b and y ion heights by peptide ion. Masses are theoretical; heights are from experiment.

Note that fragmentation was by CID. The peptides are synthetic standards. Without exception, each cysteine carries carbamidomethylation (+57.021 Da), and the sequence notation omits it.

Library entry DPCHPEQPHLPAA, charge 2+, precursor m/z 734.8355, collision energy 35
(213.09,1) "b2"
(258.14,100) "y3"
(303.17,1) "y6++"
(367.20,3) "y7++"
(371.23,25) "y4"
(373.12,6) "b3"
(480.25,2) "y9++"
(481.20,2) "b8++"
(508.29,15) "y5"
(510.18,44) "b4"
(548.78,104) "y10++"
(549.72,78) "b9++"
(605.34,65) "y6"
(606.27,130) "b10++"
(607.23,53) "b5"
(628.80,85) "y11++"
(654.79,27) "b11++"
(677.32,999) "y12++"
(690.31,75) "b12++"
(736.27,1) "b6"
(862.44,6) "y8"
(864.33,63) "b7"
(959.49,141) "y9"
(961.38,6) "b8"
(1096.55,112) "y10"
(1098.44,32) "b9"
(1211.53,252) "b10"
(1256.58,1) "y11"

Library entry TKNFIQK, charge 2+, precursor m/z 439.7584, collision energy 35
(147.11,479) "y1"
(230.15,43) "b2"
(246.13,50) "b4++"
(268.17,46) "y4++"
(275.17,118) "y2"
(325.19,478) "y5++"
(344.19,157) "b3"
(366.71,166) "b6++"
(388.26,101) "y3"
(389.23,163) "y6++"
(491.26,110) "b4"
(535.32,72) "y4"
(604.35,374) "b5"
(649.37,167) "y5"
(732.40,999) "b6"
(777.46,14) "y6"

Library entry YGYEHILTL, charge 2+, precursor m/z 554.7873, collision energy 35
(221.09,49) "b2"
(233.15,479) "y2"
(325.63,1) "b5++"
(346.23,53) "y3"
(382.17,9) "b6++"
(384.16,25) "b3"
(438.72,53) "b7++"
(444.74,30) "y7++"
(459.32,22) "y4"
(473.26,7) "y8++"
(489.24,613) "b8++"
(513.20,29) "b4"
(596.38,52) "y5"
(650.26,74) "b5"
(725.42,69) "y6"
(763.34,205) "b6"
(876.43,999) "b7"
(888.48,97) "y7"
(945.50,71) "y8"
(977.47,321) "b8"

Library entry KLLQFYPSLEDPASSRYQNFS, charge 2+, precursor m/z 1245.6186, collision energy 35
(355.27,2) "b3"
(367.16,1) "y3"
(483.33,8) "b4"
(495.22,2) "y4"
(578.77,1) "y10++"
(610.34,2) "b10++"
(630.40,18) "b5"
(636.29,2) "y11++"
(658.28,4) "y5"
(716.38,3) "b12++"
(757.35,7) "y13++"
(793.46,140) "b6"
(795.41,5) "b14++"
(800.87,2) "y14++"
(814.38,16) "y6"
(838.93,3) "b15++"
(849.39,10) "y15++"
(890.51,17) "b7"
(901.42,32) "y7"
(916.98,7) "b16++"
(930.92,11) "y16++"
(977.55,12) "b8"
(988.45,37) "y8"
(998.51,16) "b17++"
(1004.46,6) "y17++"
(1059.49,21) "y9"
(1062.54,43) "b18++"
(1068.49,7) "y18++"
(1090.63,51) "b9"
(1119.56,51) "b19++"
(1125.03,14) "y19++"
(1156.54,999) "y10"
(1181.57,41) "y20++"
(1193.10,94) "b20++"
(1219.67,54) "b10"
(1271.57,69) "y11"
(1334.70,565) "b11"
(1400.61,52) "y12"
(1431.75,2) "b12"
(1502.79,22) "b13"
(1513.69,20) "y13"
(1589.82,10) "b14"
(1600.72,28) "y14"
(1676.85,6) "b15"
(1697.78,481) "y15"
(1832.95,7) "b16"
(1860.84,97) "y16"
(1996.02,4) "b17"

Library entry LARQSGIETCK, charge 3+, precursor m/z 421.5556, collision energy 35
(147.11,34) "y1"
(154.08,2) "y2++"
(171.12,7) "b3++"
(185.13,31) "b2"
(204.60,1) "y3++"
(235.15,11) "b4++"
(269.12,77) "y4++"
(278.66,24) "b5++"
(307.14,128) "y2"
(307.17,128) "b6++"
(325.66,145) "y5++"
(341.23,141) "b3"
(363.72,334) "b7++"
(397.69,19) "y7++"
(408.19,238) "y3"
(428.24,31) "b8++"
(461.72,12) "y8++"
(469.29,33) "b4"
(478.76,9) "b9++"
(537.23,999) "y4"
(539.77,403) "y9++"
(556.32,42) "b5"
(558.78,27) "b10++"
(575.29,328) "y10++"
(613.34,383) "b6"
(650.32,88) "y5"
(707.34,48) "y6"
(726.43,127) "b7"
(794.37,12) "y7"
(855.47,2) "b8"
(956.52,2) "b9"

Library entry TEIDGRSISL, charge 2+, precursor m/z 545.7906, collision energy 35
(219.13,352) "y2"
(231.10,590) "b2"
(288.18,3) "y5++"
(332.22,14) "y3"
(344.18,152) "b3"
(374.20,3) "y7++"
(380.19,9) "b7++"
(419.25,28) "y4"
(430.75,300) "y8++"
(436.73,41) "b8++"
(459.21,119) "b4"
(480.24,482) "b9++"
(495.27,31) "y9++"
(575.35,18) "y5"
(632.37,201) "y6"
(672.33,51) "b6"
(747.40,572) "y7"
(759.36,48) "b7"
(860.48,999) "y8"
(872.45,748) "b8"
(959.48,86) "b9"
(989.53,2) "y9"